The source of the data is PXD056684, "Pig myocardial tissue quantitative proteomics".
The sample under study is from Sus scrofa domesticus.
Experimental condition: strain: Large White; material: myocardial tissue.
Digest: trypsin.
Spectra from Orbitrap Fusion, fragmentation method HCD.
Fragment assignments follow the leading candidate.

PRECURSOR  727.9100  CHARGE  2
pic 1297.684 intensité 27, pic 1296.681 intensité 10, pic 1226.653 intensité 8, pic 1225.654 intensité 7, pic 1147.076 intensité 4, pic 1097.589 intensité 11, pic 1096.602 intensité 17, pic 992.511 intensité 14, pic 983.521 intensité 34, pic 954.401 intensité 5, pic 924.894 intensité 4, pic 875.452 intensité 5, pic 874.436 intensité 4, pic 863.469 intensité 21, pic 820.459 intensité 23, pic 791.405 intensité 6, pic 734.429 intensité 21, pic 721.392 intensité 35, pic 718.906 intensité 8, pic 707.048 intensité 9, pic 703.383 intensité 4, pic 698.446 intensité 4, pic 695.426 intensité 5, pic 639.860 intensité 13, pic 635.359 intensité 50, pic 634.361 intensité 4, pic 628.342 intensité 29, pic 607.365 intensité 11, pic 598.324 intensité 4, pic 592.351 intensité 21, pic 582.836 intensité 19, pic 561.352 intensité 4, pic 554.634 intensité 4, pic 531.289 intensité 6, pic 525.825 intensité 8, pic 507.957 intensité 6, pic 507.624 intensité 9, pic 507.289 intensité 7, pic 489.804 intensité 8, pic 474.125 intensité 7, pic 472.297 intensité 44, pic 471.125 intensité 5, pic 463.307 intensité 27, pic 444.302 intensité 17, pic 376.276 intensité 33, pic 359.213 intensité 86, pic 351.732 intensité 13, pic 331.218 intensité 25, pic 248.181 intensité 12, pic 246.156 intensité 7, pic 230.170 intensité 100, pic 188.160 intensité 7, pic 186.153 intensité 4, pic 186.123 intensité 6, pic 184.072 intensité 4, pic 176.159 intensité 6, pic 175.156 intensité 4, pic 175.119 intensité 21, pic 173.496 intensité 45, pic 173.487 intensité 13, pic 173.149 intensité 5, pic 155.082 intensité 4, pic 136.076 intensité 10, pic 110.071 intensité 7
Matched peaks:
y1: 376.276
y2: 463.307
y3: 592.351
y4: 721.392
y5: 820.459
y6: 983.521
y7: 1096.602
b1: 359.213
b2: 472.297
b3: 635.359
b4: 734.429
b5: 863.469
b6: 992.511
y4-18: 703.383
a1: 331.218
a2: 444.302
a3: 607.365
precursor-18^2: 718.906
imm Y: 136.076
whole tag: 230.170
Proposed peptide: (tmt)-EIYVEESK(tmt) 0.99
Calculated mass: 1453.8070 Da | Precursor error: -1.1 ppm | Backbone bonds with an ion: 7 of 7 | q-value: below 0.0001 | Measured neutral mass: 1453.805 Da | Stretches of unproven order: none